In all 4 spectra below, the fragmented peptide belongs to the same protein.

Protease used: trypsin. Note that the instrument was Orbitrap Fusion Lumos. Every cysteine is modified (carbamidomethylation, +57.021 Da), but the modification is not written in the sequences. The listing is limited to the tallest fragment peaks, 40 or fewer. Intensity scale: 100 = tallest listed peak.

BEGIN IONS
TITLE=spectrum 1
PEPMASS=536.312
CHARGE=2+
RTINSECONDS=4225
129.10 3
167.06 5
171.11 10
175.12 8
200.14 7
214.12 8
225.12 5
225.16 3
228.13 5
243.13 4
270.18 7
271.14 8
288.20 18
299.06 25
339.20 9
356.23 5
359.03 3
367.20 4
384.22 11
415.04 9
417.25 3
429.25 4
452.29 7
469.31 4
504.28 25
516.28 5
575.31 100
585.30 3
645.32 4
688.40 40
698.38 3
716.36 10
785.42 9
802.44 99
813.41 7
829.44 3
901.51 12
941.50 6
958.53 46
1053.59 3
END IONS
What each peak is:
175.12  y1 +R
288.20  y2 +I
417.25  y3 +E
504.28  y4 +S
575.31  y5 +A
688.40  y6 +I
802.44  y7 +N
901.51  y8 +V
958.53  y9 +G
171.11  b2 +LG
270.18  b3 +V
384.22  b4 +N
785.42  y7-NH3
941.50  y9-NH3
367.20  b4-NH3
200.14  NI-CO internal
214.12  VN internal
225.12  EI-H2O internal
228.13  NI internal
243.13  EI internal
271.14  GVN internal
Putative peptide: LGVNIASEIR, 99%

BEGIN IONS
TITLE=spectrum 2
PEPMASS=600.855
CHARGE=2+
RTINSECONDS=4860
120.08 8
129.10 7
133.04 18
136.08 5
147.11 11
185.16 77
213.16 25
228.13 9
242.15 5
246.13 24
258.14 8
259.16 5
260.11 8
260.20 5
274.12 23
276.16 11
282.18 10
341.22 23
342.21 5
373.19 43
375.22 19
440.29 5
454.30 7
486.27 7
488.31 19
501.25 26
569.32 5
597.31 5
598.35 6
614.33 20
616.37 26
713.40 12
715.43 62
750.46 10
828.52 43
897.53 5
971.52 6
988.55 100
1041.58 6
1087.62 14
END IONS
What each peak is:
147.11  y1 +K
276.16  y2 +E
375.22  y3 +V
488.31  y4 +I
616.37  y5 +Q
715.43  y6 +V
828.52  y7 +L
988.55  y8 +C
1087.62  y9 +V
213.16  b2 +IV
373.19  b3 +C
486.27  b4 +L
713.40  b6 +VQ
129.10  y1-H2O
258.14  y2-H2O
598.35  y5-H2O
971.52  y8-NH3
185.16  a2
228.13  VQ internal
242.15  QI internal
246.13  CL-CO internal
260.11  VC internal
274.12  CL internal
341.22  LVQ internal
440.29  VQIV internal
454.30  LVQI internal
501.25  CLVQ internal
133.04  imm C(cam)
Putative peptide: IVCLVQIVEK, 99%

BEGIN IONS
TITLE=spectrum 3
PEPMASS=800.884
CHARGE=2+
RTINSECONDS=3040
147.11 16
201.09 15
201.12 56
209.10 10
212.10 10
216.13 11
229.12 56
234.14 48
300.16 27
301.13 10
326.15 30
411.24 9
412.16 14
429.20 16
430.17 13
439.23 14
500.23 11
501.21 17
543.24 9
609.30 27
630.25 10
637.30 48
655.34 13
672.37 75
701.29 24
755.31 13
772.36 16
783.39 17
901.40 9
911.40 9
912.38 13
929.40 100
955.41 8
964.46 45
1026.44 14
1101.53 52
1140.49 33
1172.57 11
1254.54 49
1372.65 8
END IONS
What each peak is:
147.11  y1 +K
234.14  y2 +S
672.37  y6
964.46  y8 +YE
1101.53  y9 +H
1172.57  y10 +A
1372.65  y12 +AE
229.12  b2 +DL
300.16  b3 +A
429.20  b4 +E
500.23  b5 +A
637.30  b6 +H
929.40  b8 +YE
1140.49  b10 +PN
1254.54  b11 +N
216.13  y2-H2O
655.34  y6-NH3
783.39  y7-H2O
201.12  a2
609.30  a6
901.40  a8
201.09  AE internal
209.10  AH internal
212.10  PN internal
301.13  HY internal
326.15  PNN internal
412.16  HYE-H2O internal
430.17  HYE internal
439.23  PNNI internal
501.21  EAHY internal
Putative peptide: DLAEAHYEPNNISK, 99%

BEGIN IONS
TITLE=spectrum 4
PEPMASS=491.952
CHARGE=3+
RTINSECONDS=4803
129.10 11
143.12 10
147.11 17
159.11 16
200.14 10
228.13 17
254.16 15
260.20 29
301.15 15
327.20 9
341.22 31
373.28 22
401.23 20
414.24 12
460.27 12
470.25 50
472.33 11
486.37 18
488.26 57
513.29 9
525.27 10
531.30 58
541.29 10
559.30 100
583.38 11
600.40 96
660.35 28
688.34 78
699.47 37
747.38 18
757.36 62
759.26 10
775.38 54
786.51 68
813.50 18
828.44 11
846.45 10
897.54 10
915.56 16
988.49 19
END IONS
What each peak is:
147.11  y1 +K
260.20  y2 +L
373.28  y3 +L
486.37  y4 +L
600.40  y5 +N
786.51  y7 +SV
915.56  y8 +E
254.16  b2 +RP
401.23  b3 +F
488.26  b4 +S
559.30  b5 +A
688.34  b6 +E
775.38  b7 +S
988.49  b9 +VN
129.10  y1-H2O
583.38  y5-NH3
897.54  y8-H2O
470.25  b4-H2O
541.29  b5-H2O
757.36  b7-H2O
460.27  a4
531.30  a5
660.35  a6
747.38  a7
200.14  NL-CO internal
228.13  NL internal
301.15  SVN internal
327.20  VNL internal
341.22  NLL internal
414.24  SVNL internal
Putative peptide: RPFSAESVNLLLK, 99%

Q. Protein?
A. Dynein light chain (g.48835, A0A1B6G102, Cuerna arida).

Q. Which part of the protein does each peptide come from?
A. RPFSAESVNLLLK (81-93), DLAEAHYEPNNISK (99-112), LGVNIASEIR (113-122), IVCLVQIVEK (135-144).

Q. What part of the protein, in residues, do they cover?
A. Residue count: 47 covered of 186 total (25%).